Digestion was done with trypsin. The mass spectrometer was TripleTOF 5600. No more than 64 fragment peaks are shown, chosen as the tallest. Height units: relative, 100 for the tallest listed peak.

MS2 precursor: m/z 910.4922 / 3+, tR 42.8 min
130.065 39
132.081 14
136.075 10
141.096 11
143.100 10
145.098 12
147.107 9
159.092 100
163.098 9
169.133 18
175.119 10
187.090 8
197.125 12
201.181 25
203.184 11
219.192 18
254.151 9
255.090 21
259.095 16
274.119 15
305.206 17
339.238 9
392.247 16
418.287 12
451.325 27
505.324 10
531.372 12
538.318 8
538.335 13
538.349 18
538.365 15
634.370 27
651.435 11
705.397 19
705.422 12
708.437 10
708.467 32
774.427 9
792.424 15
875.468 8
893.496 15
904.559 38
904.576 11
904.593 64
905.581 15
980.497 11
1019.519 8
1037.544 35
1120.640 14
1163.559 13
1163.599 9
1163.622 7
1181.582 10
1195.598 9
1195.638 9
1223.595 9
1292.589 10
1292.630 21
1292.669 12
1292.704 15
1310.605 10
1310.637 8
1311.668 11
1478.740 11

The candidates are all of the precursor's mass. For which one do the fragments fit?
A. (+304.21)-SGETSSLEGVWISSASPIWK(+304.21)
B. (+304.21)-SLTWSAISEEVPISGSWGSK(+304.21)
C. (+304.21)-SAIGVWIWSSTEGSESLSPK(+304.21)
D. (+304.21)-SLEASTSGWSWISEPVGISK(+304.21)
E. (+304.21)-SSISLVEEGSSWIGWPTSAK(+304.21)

Best fit: D
The matched b and y ions number 2 for A, 4 for B, 2 for C, 14 for D and 2 for E.

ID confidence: 0.99
Peak labels:
| m/z | ion |
|---|---|
| 451.325 | y1 |
| 538.349 | y2 |
| 651.435 | y3 |
| 708.467 | y4 |
| 904.576 | y6 |
| 1120.640 | y8 |
| 875.468 | y13++ |
| 392.247 | b1 |
| 505.324 | b2 |
| 634.370 | b3 |
| 705.397 | b4 |
| 893.496 | b6 |
| 1037.544 | b8 |
| 1310.637 | b10 |
| 774.427 | b5-H2O |
| 1019.519 | b8-H2O |
| 1292.630 | b10-H2O |
| 1478.740 | b11-H2O |
| 254.151 | internal PVG |
| 159.092 | imm. W |